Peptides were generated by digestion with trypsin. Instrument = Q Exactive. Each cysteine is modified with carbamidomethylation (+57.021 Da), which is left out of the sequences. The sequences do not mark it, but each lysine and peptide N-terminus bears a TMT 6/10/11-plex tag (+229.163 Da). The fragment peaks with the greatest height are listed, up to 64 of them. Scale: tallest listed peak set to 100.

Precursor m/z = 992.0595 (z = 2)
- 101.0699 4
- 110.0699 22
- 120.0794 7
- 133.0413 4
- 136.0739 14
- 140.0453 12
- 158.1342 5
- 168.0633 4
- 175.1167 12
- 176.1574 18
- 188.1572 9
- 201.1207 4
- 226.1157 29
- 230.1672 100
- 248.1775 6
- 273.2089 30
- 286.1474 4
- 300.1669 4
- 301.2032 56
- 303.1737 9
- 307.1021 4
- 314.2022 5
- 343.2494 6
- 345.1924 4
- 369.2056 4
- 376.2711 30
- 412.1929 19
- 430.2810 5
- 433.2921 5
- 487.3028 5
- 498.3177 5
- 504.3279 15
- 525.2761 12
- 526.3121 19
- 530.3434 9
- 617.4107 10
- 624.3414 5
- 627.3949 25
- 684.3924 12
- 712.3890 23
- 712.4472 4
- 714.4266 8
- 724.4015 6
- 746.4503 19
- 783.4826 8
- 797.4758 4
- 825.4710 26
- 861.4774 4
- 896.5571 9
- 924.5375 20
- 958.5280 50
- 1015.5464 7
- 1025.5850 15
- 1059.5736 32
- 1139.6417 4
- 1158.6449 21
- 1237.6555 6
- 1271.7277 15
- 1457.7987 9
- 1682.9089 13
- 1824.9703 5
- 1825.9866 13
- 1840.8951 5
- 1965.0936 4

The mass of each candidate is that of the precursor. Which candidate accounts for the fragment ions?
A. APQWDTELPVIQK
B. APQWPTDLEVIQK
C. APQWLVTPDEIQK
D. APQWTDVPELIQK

C, i.e. APQWLVTPDEIQK. Matching the b and y ions to the spectrum gives 9 for A, 9 for B, 18 for C and 9 for D.

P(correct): 0.99
Labelled peaks: 376.2711 is y1+ +K; 504.3279 is y2+ +Q; 617.4107 is y3+ +I; 746.4503 is y4+ +E; 861.4774 is y5+ +D; 958.5280 is y6+ +P; 1059.5736 is y7+ +T; 1158.6449 is y8+ +V; 1271.7277 is y9+ +L; 1457.7987 is y10+ +W; 1682.9089 is y12+ +PQ; 301.2032 is b1+ +A; 526.3121 is b3+ +PQ; 712.3890 is b4+ +W; 825.4710 is b5+ +L; 924.5375 is b6+ +V; 1025.5850 is b7+ +T; 1237.6555 is b9+ +PD; 487.3028 is y2-NH3+; 273.2089 is a1+; 498.3177 is a3+; 684.3924 is a4+; 797.4758 is a5+; 201.1207 is int VT; 226.1157 is int PQ; 300.1669 is int WL; 314.2022 is int LVT; 412.1929 is int PQW; 525.2761 is int PQWL; 624.3414 is int PQWLV; 101.0699 is imm(Q); 230.1672 is cleaved tag